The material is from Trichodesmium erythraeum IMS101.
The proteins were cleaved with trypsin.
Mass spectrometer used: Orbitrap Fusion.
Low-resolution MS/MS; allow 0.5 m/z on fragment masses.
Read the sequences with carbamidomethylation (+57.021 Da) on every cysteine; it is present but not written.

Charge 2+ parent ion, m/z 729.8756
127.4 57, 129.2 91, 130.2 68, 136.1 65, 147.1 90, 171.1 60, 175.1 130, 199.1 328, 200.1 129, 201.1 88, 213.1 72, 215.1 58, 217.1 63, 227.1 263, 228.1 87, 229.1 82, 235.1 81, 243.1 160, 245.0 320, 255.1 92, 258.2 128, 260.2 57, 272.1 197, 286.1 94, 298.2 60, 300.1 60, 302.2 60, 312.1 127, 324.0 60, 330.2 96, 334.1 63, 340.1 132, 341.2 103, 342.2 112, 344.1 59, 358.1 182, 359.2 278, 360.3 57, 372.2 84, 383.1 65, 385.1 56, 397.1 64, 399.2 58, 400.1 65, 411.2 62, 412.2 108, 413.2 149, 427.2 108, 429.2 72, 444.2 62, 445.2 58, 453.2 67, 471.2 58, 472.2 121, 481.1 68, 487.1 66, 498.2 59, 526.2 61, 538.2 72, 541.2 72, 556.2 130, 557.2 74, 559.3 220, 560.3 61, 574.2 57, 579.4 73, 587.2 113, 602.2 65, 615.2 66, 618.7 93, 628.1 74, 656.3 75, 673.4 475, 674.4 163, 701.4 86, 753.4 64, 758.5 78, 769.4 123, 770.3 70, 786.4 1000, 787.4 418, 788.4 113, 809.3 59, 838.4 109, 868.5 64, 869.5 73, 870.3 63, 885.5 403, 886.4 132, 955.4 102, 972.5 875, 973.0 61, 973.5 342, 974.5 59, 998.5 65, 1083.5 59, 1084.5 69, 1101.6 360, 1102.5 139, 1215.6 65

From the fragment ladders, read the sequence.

The precursor appears at m/z 729.8756 with charge 2+; its neutral mass is 1457.737 Da.

The y series is read from the C-terminus and starts from water plus a proton (19.018):
y1 175.1: +156.1 = R
y2 272.1: +97.0 = P
y3 359.2: +87.1 = S
y4 472.2: +113.0 = L/I
y5 559.3: +87.1 = S
y6 673.4: +114.1 = N
y7 786.4: +113.0 = L/I
y8 885.5: +99.1 = V
y9 972.5: +87.0 = S
y10 1101.6: +129.1 = E
Delta mass, final y ion to intact peptide (MH+): 357.1 = residues not identified by this step

From a start of one proton (1.007), the b ions read from the N-terminal end:
b2 245.0: +244.0 = a gap that may be D + E, or F + P, or L/I + M, or M(+15.99) + P (this step gives no order)
b3 358.1: +113.1 = L/I
b4 487.1: +129.0 = E
b5 574.2: +87.1 = S

That gives [gap 244.0]LESVLNSLSPR; these steps do not settle the rest. Read L as L or I.

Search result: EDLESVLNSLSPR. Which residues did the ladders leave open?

ED accounts for the 244.0 gap (calc. 244.070).
Total: 1457.736 Da calculated, 1457.737 Da from the precursor.

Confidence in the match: 0.99
Explained peaks: {"786.4": "y7", "972.5": "y9", "673.4": "y6", "787.4": "y7 13C", "885.5": "y8", "1101.6": "y10", "245.0": "b2", "359.2": "y3", "227.1": "b2-H2O", "559.3": "y5", "272.1": "y2", "358.1": "b3", "674.4": "y6 13C", "1102.5": "y10 13C", "886.4": "y8 13C", "340.1": "b3-H2O", "175.1": "y1", "556.2": "b5-H2O", "769.4": "y7-NH3", "472.2": "y4", "342.2": "y3-NH3", "330.2": "a3", "255.1": "y2-NH3", "770.3": "y7-NH3 13C", "1084.5": "y10-NH3", "487.1": "b4", "868.5": "y8-NH3", "217.1": "a2", "560.3": "y5 13C", "360.3": "y3 13C", "574.2": "b5"}